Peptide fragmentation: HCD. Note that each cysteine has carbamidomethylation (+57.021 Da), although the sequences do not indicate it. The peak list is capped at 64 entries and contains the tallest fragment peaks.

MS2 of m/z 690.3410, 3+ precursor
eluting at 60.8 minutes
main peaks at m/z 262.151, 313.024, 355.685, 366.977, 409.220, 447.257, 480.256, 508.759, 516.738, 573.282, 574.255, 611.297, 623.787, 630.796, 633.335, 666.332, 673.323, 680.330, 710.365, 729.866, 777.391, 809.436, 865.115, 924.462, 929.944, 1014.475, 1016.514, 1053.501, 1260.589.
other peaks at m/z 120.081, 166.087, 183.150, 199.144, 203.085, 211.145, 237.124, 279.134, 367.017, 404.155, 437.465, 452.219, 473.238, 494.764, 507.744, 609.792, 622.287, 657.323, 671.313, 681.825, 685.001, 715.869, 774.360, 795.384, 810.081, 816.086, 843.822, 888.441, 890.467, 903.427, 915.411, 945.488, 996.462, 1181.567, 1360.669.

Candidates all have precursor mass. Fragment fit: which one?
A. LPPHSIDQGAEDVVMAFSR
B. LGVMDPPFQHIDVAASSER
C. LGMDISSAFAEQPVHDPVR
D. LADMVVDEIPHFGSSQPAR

Best fit: A

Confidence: 99%
Assignments: y2 (262.15), y3 (409.22), y4 (480.26), y5 (611.30), y6 (710.37), y6(2+) (355.69), y7 (809.44), y8 (924.46), y9 (1053.50), y11 (1181.57), y17(2+) (929.94), b2 (211.15), b9 (945.49), b9(2+) (473.24), b10 (1016.51), b10(2+) (508.76), b11(2+) (573.28), b12 (1260.59), b12(2+) (630.80), b13(2+) (680.33), b14(2+) (729.87), b15(2+) (795.38), b12-17(2+) (622.29), a2 (183.15), internal VV (199.14), internal MA (203.09), immonium F (120.08)